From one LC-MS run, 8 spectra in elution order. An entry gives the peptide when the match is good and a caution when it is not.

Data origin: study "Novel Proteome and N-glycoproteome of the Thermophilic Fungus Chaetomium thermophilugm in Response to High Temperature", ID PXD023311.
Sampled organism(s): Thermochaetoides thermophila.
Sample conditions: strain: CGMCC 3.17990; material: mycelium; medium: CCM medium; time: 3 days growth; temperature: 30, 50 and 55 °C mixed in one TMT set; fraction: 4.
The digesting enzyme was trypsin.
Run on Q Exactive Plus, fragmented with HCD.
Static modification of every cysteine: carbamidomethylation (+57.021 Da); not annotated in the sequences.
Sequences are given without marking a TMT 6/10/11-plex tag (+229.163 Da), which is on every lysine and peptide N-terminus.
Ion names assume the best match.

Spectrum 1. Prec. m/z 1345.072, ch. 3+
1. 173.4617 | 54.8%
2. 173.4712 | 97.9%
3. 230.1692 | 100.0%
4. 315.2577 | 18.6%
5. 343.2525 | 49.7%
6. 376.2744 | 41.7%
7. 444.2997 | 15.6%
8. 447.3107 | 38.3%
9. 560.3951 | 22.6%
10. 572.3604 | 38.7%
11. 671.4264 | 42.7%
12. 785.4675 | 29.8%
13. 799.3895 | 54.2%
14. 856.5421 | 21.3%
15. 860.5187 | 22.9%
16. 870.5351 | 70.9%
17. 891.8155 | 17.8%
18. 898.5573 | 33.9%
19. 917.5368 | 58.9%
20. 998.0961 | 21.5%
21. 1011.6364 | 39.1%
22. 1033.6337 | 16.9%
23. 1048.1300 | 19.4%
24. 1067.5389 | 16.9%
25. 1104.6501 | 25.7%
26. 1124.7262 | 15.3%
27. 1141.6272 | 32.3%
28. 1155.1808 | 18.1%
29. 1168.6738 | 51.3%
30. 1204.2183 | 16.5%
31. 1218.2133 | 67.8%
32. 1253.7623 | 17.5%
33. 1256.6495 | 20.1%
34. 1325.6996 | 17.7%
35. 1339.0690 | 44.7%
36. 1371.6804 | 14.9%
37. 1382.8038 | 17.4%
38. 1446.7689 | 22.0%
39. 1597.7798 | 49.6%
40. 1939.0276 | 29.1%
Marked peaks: 376.2744 is y1+, 447.3107 is y2+, 560.3951 is y3+, 860.5187 is y6+, 917.5368 is y7+, 1141.6272 is y9+, 1256.6495 is y10+, 1371.6804 is y11+, 1597.7798 is y13+, 799.3895 is y13++, 1325.6996 is y21++, 343.2525 is b1+, 444.2997 is b2+, 572.3604 is b3+, 671.4264 is b4+, 785.4675 is b5+, 898.5573 is b6+, 1011.6364 is b7+, 1124.7262 is b8+, 1253.7623 is b9+, 1382.8038 is b10+, 870.5351 is b11++, 998.0961 is b14++, 1104.6501 is b16++, 1168.6738 is b17++, 1218.2133 is b18++, 315.2577 is a1+, 1339.0690 is precursor-NH3+++, 230.1692 is tag ion
Match: ITQVNLLLEEKPGTVNQVPEDDSHGGGWIAK isolated at M+1
Match confidence: almost certain, 99%
Could also be: none in contention
Formula: C171[13C]12H294N43[15N]3O55; Measured neutral mass: 4032.194 Da (M+1 peak); Order taken from the database: P12-T14, V15-N16, P19-E20, S23-H24, G26-W28

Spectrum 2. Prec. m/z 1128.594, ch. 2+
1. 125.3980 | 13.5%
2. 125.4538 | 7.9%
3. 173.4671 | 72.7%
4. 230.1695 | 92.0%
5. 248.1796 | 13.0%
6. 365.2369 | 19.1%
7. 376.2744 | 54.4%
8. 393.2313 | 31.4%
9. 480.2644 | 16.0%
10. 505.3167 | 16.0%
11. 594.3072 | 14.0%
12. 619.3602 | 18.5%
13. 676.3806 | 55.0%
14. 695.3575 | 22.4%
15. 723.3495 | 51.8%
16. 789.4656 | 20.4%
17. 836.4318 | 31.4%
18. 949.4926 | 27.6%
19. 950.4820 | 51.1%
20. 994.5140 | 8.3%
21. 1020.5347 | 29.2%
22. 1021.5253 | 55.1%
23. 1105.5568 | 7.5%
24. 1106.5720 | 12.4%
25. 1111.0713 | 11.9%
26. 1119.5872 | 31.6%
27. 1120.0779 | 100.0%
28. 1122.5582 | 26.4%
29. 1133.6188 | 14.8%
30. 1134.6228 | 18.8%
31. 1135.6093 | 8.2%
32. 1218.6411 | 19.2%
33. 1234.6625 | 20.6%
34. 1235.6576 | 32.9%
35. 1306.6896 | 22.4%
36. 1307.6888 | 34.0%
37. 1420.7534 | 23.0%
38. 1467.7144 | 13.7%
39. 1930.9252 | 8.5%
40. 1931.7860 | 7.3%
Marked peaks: 376.2744 is y1+, 505.3167 is y2+, 619.3602 is y3+, 676.3806 is y4+, 789.4656 is y5+, 949.4926 is y6+, 1020.5347 is y7+, 1133.6188 is y8+, 1234.6625 is y9+, 393.2313 is b1+, 480.2644 is b2+, 594.3072 is b3+, 723.3495 is b4+, 836.4318 is b5+, 950.4820 is b6+, 1021.5253 is b7+, 1122.5582 is b8+, 1235.6576 is b9+, 1306.6896 is b10+, 365.2369 is a1+, 695.3575 is a4+, 1119.5872 is precursor-NH3++, 230.1695 is tag ion, 1134.6228 is y8+ isotope, 1307.6888 is b10+ isotope
Match: YSNELNATLACIGNEK isolated at M+1
Match confidence: almost certain, 99%
Could also be: none in contention
Formula: C91[13C]8H161N23[15N]2O32S; Measured neutral mass: 2255.173 Da (M+1 peak); Order taken from the database: none

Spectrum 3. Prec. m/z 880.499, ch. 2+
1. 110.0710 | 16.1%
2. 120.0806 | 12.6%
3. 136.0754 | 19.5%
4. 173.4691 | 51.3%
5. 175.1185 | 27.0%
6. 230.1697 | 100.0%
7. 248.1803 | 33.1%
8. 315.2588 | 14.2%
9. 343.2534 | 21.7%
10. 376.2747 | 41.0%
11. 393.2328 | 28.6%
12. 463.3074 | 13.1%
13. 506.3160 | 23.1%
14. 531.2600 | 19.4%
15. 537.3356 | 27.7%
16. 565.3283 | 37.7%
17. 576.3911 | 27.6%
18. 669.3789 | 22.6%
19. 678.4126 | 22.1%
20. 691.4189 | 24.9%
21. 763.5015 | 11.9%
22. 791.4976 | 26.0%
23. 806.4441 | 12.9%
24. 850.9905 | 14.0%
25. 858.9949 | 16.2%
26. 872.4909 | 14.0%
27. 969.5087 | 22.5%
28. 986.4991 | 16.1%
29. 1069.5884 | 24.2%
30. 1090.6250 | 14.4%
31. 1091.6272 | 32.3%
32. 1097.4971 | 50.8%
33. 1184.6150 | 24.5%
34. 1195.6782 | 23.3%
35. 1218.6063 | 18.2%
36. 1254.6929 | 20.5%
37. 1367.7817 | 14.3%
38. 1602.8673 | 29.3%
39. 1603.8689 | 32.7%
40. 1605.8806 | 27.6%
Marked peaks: 175.1185 is y1+, 1090.6250 is y10+, 393.2328 is b1+, 506.3160 is b2+, 669.3789 is b3+, 136.0754 is immonium Y, 230.1697 is tag ion, 1091.6272 is y10+ isotope
Match: YIYPLIAPPTPER isolated at M+1
Match confidence: about even, 45%
Could also be: none in contention
Measured neutral mass: 1758.983 Da (M+1 peak)

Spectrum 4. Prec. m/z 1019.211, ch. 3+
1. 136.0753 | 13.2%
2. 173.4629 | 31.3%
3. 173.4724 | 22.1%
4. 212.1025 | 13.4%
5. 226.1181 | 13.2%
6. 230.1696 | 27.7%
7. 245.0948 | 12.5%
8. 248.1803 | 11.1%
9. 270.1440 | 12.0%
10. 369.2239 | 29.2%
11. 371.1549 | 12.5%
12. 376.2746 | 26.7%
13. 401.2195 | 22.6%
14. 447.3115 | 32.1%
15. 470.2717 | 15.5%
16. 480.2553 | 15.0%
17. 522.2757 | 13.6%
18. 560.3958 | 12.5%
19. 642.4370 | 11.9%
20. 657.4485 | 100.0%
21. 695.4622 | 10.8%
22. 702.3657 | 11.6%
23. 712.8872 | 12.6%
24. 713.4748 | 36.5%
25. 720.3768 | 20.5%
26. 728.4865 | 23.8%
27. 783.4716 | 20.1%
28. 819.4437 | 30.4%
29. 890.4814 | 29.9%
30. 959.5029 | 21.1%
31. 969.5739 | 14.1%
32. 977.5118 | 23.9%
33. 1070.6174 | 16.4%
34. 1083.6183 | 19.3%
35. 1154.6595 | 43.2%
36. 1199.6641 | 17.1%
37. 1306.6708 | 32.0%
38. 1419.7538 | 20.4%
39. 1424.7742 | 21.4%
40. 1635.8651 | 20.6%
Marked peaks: 369.2239 is y3+, 470.2717 is y4+, 783.4716 is y7+, 969.5739 is y9+, 1070.6174 is y10+, 1199.6641 is y11+, 1424.7742 is y13+, 712.8872 is y13++, 1635.8651 is y15+, 522.2757 is b2+, 720.3768 is b4+, 819.4437 is b5+, 890.4814 is b6+, 977.5118 is b7+, 1306.6708 is b10+, 1419.7538 is b11+, 702.3657 is b4-H2O+, 959.5029 is b7-H2O+, 212.1025 is int(PN), 226.1181 is int(PQ), 136.0753 is immonium Y, 230.1696 is tag ion
Match: EYPTVASLSELPNPQETSVSIITPPR isolated at M+1
Match confidence: almost certain, 99%
Could also be: none in contention
Formula: C133[13C]4H221N32[15N]O45; Measured neutral mass: 3054.611 Da (M+1 peak); Order taken from the database: E1-Y2, P3-T4, L8-E10, P12-N13, P14-Q15, S18-V19, S20-I22, P24-R26

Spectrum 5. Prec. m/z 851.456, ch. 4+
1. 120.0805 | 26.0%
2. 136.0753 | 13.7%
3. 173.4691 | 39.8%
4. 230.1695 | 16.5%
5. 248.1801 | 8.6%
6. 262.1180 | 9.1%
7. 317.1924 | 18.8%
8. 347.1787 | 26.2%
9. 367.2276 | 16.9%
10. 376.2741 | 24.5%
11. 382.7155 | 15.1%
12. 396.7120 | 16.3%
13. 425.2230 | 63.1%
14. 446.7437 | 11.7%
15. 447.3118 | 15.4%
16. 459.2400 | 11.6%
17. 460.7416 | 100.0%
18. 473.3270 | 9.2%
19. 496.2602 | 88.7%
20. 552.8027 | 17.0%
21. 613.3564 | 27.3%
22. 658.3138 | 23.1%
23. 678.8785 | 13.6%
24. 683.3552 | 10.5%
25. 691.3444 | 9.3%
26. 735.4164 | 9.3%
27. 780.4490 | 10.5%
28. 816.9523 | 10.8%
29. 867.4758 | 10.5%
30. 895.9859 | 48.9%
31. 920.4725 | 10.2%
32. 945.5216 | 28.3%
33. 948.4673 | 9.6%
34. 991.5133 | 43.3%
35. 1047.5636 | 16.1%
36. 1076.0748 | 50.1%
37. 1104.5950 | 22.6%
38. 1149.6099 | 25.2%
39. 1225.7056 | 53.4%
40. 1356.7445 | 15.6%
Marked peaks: 317.1924 is y3+, 658.3138 is y6+, 1225.7056 is y9+, 613.3564 is y9++, 1356.7445 is y10+, 678.8785 is y10++, 735.4164 is y11++, 816.9523 is y12++, 867.4758 is y13++, 895.9859 is y14++, 945.5216 is y15++, 1047.5636 is y17++, 1076.0748 is y18++, 1149.6099 is y19++, 367.2276 is b1+, 347.1787 is b4++, 396.7120 is b5++, 425.2230 is b6++, 920.4725 is b7+, 460.7416 is b7++, 991.5133 is b8+, 496.2602 is b8++, 1104.5950 is b9+, 552.8027 is b9++, 683.3552 is b12++, 262.1180 is int(FGG), 120.0805 is immonium F, 136.0753 is immonium Y, 230.1695 is tag ion
Match: HPDNVGAALFGGFVGTYLMPLKPEDAAR isolated at M+1
Match confidence: almost certain, 99%
Could also be: none in contention
Formula: C150[13C]8H243N37[15N]2O42S; Measured neutral mass: 3401.795 Da (M+1 peak); Order taken from the database: P2-N4, P20-K22, P23-D25, A26-R28

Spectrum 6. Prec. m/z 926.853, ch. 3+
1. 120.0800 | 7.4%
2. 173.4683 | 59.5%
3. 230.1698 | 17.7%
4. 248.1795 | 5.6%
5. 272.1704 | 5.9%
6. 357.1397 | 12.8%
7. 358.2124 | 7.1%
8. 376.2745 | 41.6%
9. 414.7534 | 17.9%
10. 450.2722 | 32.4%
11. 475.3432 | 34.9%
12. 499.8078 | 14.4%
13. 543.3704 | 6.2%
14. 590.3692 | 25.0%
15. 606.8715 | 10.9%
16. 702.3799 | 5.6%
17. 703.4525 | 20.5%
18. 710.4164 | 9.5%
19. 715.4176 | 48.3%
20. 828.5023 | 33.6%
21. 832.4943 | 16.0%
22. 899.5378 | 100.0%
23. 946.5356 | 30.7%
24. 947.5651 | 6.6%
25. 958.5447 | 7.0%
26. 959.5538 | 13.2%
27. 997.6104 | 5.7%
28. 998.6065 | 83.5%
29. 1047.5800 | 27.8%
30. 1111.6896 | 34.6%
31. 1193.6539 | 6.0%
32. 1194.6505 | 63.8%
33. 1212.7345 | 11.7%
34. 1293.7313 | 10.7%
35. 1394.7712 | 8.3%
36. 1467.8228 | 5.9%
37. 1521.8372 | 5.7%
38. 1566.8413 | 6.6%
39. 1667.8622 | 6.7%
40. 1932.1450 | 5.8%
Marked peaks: 376.2745 is y1+, 475.3432 is y2+, 590.3692 is y3+, 703.4525 is y4+, 832.4943 is y5+, 946.5356 is y6+, 1047.5800 is y7+, 1194.6505 is y8+, 1293.7313 is y9+, 1394.7712 is y10+, 1667.8622 is y13+, 543.3704 is b3+, 715.4176 is b5+, 828.5023 is b6+, 899.5378 is b7+, 998.6065 is b8+, 1111.6896 is b9+, 1212.7345 is b10+, 1467.8228 is b13-H2O+, 120.0800 is immonium F, 230.1698 is tag ion
Match: SILGDIAVLTN[+0.9840]GTVFTNELDVK
Match confidence: highly likely, 95%
Could also be: none in contention
Formula: C119[13C]8H210N26[15N]2O40; Measured neutral mass: 2777.537 Da; Order taken from the database: S1-L3, G4-D5, N11-G12

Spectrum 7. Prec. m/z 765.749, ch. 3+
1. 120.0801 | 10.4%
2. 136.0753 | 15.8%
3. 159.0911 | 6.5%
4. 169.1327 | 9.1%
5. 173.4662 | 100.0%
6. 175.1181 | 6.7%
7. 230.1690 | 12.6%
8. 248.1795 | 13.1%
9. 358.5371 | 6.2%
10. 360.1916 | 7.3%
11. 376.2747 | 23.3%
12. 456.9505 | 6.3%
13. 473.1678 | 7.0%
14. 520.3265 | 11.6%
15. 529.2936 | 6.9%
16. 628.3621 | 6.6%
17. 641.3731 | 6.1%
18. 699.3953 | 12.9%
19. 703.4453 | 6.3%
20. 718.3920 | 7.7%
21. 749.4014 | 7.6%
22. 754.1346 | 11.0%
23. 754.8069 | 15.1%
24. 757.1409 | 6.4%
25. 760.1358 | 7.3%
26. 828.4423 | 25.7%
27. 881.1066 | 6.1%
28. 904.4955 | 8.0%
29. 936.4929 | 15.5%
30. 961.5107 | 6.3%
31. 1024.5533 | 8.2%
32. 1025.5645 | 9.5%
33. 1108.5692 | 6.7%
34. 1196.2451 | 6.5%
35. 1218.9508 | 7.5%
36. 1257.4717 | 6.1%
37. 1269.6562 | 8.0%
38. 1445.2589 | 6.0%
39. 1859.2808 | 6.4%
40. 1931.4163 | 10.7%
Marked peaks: 175.1181 is y1+, 718.3920 is y6+, 936.4929 is y8+, 1269.6562 is y11+, 529.2936 is b3+, 628.3621 is b4+, 699.3953 is b5+, 828.4423 is b6+, 1024.5533 is b8+, 360.1916 is int(PVY), 120.0801 is immonium F, 136.0753 is immonium Y, 230.1690 is tag ion, 1025.5645 is b8+ isotope
Match: GNQVAEPVYAVFAMLEAVR isolated at M+2
Match confidence: highly likely, 90%
Could also be: none in contention
Formula: C101[13C]4H166N25[15N]O29S; Measured neutral mass: 2294.225 Da (M+2 peak); Order taken from the database: G1-Q3, P7-V8, Y9-V11, F12-A13, M14-V18

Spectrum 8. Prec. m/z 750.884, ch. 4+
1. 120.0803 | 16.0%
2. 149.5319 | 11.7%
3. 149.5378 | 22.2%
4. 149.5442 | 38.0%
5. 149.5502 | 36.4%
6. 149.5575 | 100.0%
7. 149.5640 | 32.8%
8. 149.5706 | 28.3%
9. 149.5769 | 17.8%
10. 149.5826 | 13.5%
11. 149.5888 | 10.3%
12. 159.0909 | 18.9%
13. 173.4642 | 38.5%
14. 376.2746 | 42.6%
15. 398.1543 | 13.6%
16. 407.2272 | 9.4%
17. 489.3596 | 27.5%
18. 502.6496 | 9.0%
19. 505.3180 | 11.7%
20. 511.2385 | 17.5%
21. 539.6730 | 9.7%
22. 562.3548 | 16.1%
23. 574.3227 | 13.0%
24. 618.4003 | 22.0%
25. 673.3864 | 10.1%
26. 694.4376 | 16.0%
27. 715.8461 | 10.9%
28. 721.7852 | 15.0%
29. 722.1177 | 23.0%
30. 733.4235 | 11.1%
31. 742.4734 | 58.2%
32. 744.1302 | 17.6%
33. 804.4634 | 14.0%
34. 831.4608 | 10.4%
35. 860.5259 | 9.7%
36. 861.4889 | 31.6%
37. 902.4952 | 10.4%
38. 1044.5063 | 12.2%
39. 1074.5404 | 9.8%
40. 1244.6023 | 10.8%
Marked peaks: 376.2746 is y1+, 489.3596 is y2+, 618.4003 is y3+, 733.4235 is y4+, 804.4634 is y5+, 861.4889 is y6+, 574.3227 is b3+, 673.3864 is b4+, 831.4608 is b6+, 902.4952 is b7+, 1074.5404 is b9+, 1244.6023 is b11-H2O+, 120.0803 is immonium F, 159.0909 is immonium W
Match: ACIVSAAGDSTWAASAGFSVGADELK isolated at M+1
Match confidence: highly likely, 90%
Could also be: none in contention
Formula: C125[13C]8H209N31[15N]2O43S; Measured neutral mass: 2999.507 Da (M+1 peak); Order taken from the database: A1-I3, S5-A6, G8-D9, S10-V20